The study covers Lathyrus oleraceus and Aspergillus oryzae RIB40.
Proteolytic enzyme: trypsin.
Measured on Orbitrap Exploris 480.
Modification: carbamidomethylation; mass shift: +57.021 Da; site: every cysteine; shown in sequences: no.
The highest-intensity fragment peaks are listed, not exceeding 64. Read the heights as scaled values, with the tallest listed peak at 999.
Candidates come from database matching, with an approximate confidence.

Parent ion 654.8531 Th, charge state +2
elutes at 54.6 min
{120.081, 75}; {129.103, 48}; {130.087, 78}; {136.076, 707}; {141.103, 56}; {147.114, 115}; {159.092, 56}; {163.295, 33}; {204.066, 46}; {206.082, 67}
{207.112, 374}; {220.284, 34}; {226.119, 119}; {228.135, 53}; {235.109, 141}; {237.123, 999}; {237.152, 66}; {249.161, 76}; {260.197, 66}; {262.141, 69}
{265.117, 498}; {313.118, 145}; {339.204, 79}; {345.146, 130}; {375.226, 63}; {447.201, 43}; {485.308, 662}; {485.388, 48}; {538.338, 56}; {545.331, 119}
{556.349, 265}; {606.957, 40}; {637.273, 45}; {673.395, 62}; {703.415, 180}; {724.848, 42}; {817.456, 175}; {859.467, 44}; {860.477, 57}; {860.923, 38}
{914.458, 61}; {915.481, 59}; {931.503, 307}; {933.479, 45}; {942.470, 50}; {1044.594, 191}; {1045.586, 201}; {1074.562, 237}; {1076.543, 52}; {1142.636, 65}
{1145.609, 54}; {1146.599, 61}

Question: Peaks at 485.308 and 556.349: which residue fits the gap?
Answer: With a residue mass of 71.037, alanine (A) matches the gap of 71.041.

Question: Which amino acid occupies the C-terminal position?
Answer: It is lysine (K).

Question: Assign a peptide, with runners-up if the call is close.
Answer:
* TYINNFAPQLK [0.99]

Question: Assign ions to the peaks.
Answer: y1 = 147.114, y2 = 260.197, y4 = 485.308, y5 = 556.349, y6 = 703.415, y7 = 817.456, y8 = 931.503, y9 = 1044.594, b2 = 265.117, y1-H2O = 129.103, y1-NH3 = 130.087, y8-NH3 = 914.458, a2 = 237.123, int(PQ) = 226.119, int(IN) = 228.135, int(PQL) = 339.204, int(NNFA) = 447.201, imm F = 120.081, imm Y = 136.076